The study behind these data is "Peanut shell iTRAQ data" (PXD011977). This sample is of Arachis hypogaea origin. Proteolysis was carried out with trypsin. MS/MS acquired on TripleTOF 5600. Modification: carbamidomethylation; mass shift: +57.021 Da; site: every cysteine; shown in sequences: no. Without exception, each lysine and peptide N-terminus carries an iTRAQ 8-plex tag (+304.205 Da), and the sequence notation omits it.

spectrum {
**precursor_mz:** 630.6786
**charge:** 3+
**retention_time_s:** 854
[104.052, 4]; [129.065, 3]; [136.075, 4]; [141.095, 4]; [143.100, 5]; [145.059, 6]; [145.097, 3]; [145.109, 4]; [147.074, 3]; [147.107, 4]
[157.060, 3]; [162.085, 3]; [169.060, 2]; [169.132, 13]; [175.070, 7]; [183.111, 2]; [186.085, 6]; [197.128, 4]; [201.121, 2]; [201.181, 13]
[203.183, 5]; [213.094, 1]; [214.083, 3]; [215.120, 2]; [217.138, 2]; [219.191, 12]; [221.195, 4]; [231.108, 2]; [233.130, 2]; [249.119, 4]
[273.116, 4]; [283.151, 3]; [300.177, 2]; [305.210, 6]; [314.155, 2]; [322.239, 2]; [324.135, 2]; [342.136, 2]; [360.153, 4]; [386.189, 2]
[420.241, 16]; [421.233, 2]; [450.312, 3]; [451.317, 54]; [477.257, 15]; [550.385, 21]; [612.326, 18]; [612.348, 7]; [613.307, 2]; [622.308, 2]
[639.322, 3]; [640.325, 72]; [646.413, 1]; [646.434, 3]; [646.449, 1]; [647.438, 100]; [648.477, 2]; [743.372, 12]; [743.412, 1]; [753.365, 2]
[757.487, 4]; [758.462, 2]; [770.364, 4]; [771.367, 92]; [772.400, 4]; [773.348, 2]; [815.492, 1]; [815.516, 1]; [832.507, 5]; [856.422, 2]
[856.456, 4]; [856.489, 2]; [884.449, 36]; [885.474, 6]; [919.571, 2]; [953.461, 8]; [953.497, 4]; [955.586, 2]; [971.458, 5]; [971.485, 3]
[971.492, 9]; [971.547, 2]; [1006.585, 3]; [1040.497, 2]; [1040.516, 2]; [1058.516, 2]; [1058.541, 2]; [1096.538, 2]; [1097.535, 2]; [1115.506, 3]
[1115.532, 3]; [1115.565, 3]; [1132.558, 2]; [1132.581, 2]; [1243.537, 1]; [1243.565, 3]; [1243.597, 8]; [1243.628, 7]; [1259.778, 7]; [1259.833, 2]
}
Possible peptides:
#1 DGYMISSGQPVK	99%
Modified residues: only the fixed ones; Elemental formula: C69[13C]14H136N20[15N]2O25S; Calculated monoisotopic mass: 1889.0178 Da; Explained intensity: 72%; Bonds covered: 11 of 11; Observed mass: 1889.014 Da; Residues the ladder does not order: none
Marked peaks: 104.052 imm(M), 136.075 imm(Y), 145.059 internal SG, 157.060 internal SS-H2O, 169.132 internal PV-CO, 175.070 internal SS, 197.128 internal PV, 305.210 tag ion, 360.153 internal SSGQ, 420.241 b1, 451.317 y1, 477.257 b2, 550.385 y2, 612.326 a3, 622.308 b3-H2O, 640.325 b3, 647.438 y3, 743.372 a4, 753.365 b4-H2O, 757.487 y4-H2O, 758.462 y4-NH3, 771.367 b4, 815.492 y5-NH3, 832.507 y5, 856.456 a5, 884.449 b5, 953.461 b6-H2O, 971.485 b6, 1006.585 y7, 1040.497 b7-H2O, 1058.516 b7, 1097.535 b8-H2O, 1115.532 b8, 1243.597 b9